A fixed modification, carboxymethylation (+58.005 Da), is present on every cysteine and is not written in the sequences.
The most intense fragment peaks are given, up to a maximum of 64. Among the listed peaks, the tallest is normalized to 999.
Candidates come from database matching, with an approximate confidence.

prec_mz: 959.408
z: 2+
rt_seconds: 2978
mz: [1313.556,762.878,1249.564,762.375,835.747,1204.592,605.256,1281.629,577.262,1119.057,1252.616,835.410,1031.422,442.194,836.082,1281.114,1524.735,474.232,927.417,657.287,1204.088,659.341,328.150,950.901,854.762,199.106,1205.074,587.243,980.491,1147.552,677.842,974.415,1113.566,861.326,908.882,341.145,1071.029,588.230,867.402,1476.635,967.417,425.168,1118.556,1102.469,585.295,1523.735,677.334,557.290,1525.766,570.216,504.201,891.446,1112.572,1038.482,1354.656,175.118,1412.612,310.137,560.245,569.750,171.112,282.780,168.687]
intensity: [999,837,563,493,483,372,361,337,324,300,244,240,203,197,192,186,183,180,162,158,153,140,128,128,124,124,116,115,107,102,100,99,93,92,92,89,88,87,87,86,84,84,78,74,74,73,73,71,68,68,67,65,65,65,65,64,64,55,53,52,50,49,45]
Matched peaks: {"171.112": "a2", "175.118": "y1", "199.106": "b2", "310.137": "b3-H2O", "328.150": "b3", "341.145": "PEN internal", "425.168": "b4-NH3", "442.194": "b4", "577.262": "a5", "587.243": "b5-H2O", "588.230": "b5-NH3", "605.256": "b5", "657.287": "y11++", "861.326": "y6", "908.882": "y15++", "927.417": "precursor-CH4SO++", "950.901": "precursor-NH3++", "974.415": "y7", "1031.422": "y8", "1102.469": "y9", "1249.564": "y11-CH4SO", "1313.556": "y11", "1476.635": "y12"}
Sequence: TPENYPNAGLTM[Oxidation]NYCR
Est. probability: 0.99
Close rivals: none
Elemental formula: C80H120N22O29S2; Theoretical neutral mass: 1916.8033 Da; Share of listed intensity explained: 41%; From protein: Plasminogen (PLG, P00747); Neutral mass: 1916.801 Da; Residues whose order the peaks leave open: P6-N7, T11-C15

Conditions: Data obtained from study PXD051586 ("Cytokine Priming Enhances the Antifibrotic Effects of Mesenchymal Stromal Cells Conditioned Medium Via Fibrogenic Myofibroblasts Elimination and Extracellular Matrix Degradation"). Species of origin: Homo sapiens. Sample conditions: strain: adipose-derived mesenchymal stromal cells; material: conditioned medium; treatment: none (resting); extract: proteins retained on 3 kDa filter. The sample was digested using trypsin. The measurements were made on Orbitrap Fusion.